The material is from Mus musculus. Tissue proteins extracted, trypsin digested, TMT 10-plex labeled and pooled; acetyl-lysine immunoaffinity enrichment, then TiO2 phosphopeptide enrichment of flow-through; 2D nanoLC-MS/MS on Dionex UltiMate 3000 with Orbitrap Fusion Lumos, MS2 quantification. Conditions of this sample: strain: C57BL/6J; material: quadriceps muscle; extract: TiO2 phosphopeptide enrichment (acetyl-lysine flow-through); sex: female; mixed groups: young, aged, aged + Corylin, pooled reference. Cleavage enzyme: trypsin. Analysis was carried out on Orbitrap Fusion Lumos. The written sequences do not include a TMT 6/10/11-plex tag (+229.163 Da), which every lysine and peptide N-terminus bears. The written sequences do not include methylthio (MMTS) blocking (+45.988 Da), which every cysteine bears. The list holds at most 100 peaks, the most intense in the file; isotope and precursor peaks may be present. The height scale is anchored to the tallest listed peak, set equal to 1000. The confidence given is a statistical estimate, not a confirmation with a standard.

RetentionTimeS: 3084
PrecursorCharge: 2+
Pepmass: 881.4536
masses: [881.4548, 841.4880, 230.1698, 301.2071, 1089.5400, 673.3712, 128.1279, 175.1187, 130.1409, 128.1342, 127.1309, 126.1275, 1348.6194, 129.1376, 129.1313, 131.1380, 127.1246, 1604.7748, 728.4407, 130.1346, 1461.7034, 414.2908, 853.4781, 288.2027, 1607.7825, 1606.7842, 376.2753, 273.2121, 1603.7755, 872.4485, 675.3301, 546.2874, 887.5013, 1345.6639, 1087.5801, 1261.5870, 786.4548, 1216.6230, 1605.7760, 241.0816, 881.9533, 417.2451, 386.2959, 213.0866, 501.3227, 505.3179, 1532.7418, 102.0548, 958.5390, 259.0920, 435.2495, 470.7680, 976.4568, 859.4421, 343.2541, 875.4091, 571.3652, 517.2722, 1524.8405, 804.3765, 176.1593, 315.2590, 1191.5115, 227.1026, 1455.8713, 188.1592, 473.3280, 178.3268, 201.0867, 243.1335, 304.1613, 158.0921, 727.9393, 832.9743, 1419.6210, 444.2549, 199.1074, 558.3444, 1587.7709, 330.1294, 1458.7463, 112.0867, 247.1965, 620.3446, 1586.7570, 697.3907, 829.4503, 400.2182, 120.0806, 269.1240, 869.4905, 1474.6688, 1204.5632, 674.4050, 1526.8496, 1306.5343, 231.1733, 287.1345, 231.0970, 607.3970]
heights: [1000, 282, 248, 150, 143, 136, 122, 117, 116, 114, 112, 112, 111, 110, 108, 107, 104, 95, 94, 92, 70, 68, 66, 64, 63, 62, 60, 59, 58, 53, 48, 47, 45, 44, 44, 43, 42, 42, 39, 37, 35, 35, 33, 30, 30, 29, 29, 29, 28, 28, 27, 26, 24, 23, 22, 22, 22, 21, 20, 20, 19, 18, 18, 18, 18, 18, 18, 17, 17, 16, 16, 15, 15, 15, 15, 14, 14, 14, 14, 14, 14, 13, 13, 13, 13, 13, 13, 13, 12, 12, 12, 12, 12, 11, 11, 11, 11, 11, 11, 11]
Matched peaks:
- y1 +R, 175.1187
- y2 +E, 304.1613
- y3 +L, 417.2451
- y4 +E, 546.2874
- y5 +E, 675.3301
- y6 +E, 804.3765
- y7 +A, 875.4091
- y8 +T, 976.4568
- y9 +L, 1089.5400
- y10 +D, 1204.5632
- y11 +G, 1261.5870
- y12 +S, 1348.6194
- y13 +I, 1461.7034
- b1 +A, 301.2071
- b2 +I, 414.2908
- b3 +S, 501.3227
- b4 +G, 558.3444
- b5 +D, 673.3712
- b6 +L, 786.4548
- b7 +T, 887.5013
- b8 +A, 958.5390
- b9 +E, 1087.5801
- b10 +E, 1216.6230
- b11 +E, 1345.6639
- b12 +L, 1458.7463
- y1-NH3, 158.0921
- y2-NH3, 287.1345
- y3-NH3, 400.2182
- b7-H2O, 869.4905
- a1, 273.2121
- a2, 386.2959
- a3, 473.3280
- precursor-H2O++, 872.4485
- precursor++, 881.4548
- AE internal, 201.0867
- EE-CO internal, 231.0970
- EE-H2O internal, 241.0816
- EL internal, 243.1335
- EE internal, 259.0920
- AEE internal, 330.1294
- imm E, 102.0548
- imm R-NH3, 112.0867
- whole tag, 230.1698
- tag reporter, 126.1275
- tag reporter, 127.1246
- tag reporter, 127.1309
- tag reporter, 128.1279
- tag reporter, 128.1342
- tag reporter, 129.1313
- tag reporter, 129.1376
- tag reporter, 130.1346
- tag reporter, 130.1409
- tag reporter, 131.1380
- whole tag isotope, 231.1733
- precursor++ isotope, 881.9533
Top hit: AISGDLTAEEELER - 0.99
PTMs: only the fixed ones
Theoretical neutral mass: 1760.8995 Da
Precursor mass error: -3.9 ppm
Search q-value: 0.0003
Stretches of unproven order: none
Probably mixed in: LLDEEEATDNDLR, charge 2, m/z 881.44; its peaks: y2 288.2027, y4 517.2722, b3 571.3652, b5 829.4503, y10 1191.5115, y11 1306.5343, y12 1419.6210, b11 1474.6688